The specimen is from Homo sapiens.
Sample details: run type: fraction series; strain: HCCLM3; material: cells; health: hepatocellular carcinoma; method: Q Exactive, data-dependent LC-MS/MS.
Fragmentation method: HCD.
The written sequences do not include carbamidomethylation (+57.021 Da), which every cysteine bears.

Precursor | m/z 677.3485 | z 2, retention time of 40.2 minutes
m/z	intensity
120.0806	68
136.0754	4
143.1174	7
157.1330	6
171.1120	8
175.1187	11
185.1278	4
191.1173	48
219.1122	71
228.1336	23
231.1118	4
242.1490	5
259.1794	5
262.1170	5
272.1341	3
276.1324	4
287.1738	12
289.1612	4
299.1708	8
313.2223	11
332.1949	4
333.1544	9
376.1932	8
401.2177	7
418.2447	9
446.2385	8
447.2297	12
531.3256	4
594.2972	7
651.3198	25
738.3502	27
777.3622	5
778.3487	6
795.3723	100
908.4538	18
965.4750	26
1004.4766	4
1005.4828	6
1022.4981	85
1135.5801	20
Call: FALGGLGSGFASNR
How sure: 0.99
Molecular formula: C60H92N18O18; Calculated mass: 1352.6837 Da; Precursor mass error: -0.9 ppm; Explained intensity: 90%; Bond coverage: 12 of 13; Protein match: Multifunctional protein CAD (CAD, P27708); Residues: 558-571; Species: Homo sapiens; Neutral mass: 1352.682 Da; Order not shown by the fragments: F1-A2
Assigned peaks:
* 175.1187 = y1
* 289.1612 = y2
* 376.1932 = y3
* 447.2297 = y4
* 594.2972 = y5
* 651.3198 = y6
* 738.3502 = y7
* 795.3723 = y8
* 908.4538 = y9
* 965.4750 = y10
* 1022.4981 = y11
* 1135.5801 = y12
* 219.1122 = b2
* 332.1949 = b3
* 446.2385 = b5
* 272.1341 = y2-NH3
* 777.3622 = y8-H2O
* 778.3487 = y8-NH3
* 191.1173 = a2
* 418.2447 = a5
* 143.1174 = int LG-CO
* 157.1330 = int AL-CO
* 171.1120 = int LG
* 185.1278 = int AL
* 228.1336 = int LGG
* 242.1490 = int ALG
* 276.1324 = int GFA
* 299.1708 = int ALGG
* 120.0806 = immonium F